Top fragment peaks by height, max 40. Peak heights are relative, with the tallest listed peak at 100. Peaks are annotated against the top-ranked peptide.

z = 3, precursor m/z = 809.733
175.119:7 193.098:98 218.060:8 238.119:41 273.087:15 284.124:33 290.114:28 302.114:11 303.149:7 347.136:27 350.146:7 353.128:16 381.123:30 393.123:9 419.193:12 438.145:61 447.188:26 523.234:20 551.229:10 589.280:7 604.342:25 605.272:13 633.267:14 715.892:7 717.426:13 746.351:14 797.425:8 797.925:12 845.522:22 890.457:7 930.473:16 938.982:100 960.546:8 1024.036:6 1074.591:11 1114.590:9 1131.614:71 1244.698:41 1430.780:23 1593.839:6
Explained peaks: 175.119 y1+; 604.342 y5+; 717.426 y6+; 845.522 y7+; 960.546 y8+; 1074.591 y9+; 1131.614 y10+; 1244.698 y11+; 1430.780 y12+; 715.892 y12++; 1593.839 y13+; 797.425 y13++; 890.457 y15++; 938.982 y16++; 1024.036 y18++; 381.123 b2+; 438.145 b3+; 551.229 b4+; 1114.590 y10-NH3+; 930.473 y16-NH3++; 193.098 a1+; 353.128 a2+; 523.234 a4+; 218.060 internal C[+57.0215]G; 284.124 internal PGE; 447.188 internal PGEY; 633.267 internal PGEYW; 746.351 internal PGEYWL; 797.925 y13++ isotope
Rank 1: [+57.0215]-YC[+57.0215]GIPGEYWLGNDKISQLTR - 0.90
Calculated monoisotopic mass: 2426.1689 Da | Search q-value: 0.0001 | Precursor neutral mass: 2426.177 Da

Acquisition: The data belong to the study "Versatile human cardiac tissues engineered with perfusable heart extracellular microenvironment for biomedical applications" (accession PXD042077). Sample source (organism): Sus scrofa domesticus. Decellularized porcine heart extracellular matrix (HEM) hydrogel, used as a scaffold for engineered human cardiac tissues, was profiled by bottom-up proteomics. The design tests reproducibility across production batches from one donor (A#1–A#3) and across different donor hearts (A, B, C). Proteins were proteolysed with trypsin. Instrument = Q Exactive HF; fragmentation = HCD.